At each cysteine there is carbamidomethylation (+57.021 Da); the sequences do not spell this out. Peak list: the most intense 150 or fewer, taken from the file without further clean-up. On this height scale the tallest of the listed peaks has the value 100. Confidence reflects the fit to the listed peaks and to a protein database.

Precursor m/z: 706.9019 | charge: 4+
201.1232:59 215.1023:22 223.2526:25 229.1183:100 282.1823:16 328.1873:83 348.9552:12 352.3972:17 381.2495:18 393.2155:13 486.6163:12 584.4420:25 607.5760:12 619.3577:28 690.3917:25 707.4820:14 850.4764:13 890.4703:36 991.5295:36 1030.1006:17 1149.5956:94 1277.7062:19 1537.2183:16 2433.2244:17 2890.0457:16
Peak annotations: y5 619.3577, y6 +A 690.3917, y8 +EA 890.4703, y9 +T 991.5295, y11 +SA 1149.5956, y12 +K 1277.7062, y19++ 1030.1006, b2 +LD 229.1183, b3 +V 328.1873, a2 201.1232, int. DV 215.1023, int. PLA 282.1823, int. PLAV 381.2495
First choice: LDVVEPLAVKEQIIKSATEAASMILR
Match probability: 90%
Mods: none; Protein match: Archaeal thermosome (thsA, A0A060HVX6); Organism: Nitrososphaera viennensis

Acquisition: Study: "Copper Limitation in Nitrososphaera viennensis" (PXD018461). Sample species: Nitrososphaera viennensis EN76. Recorded for this sample: strain: EN76; material: cells; treatment: copper limitation (TETA chelator); time: 13 days; extract: TRIzol protein extract. Digested with trypsin. The mass spectrometer used for acquisition was Q Exactive Plus. Peaks come from MaxQuant's processed lists, in which most multiply charged fragments are given as 1+.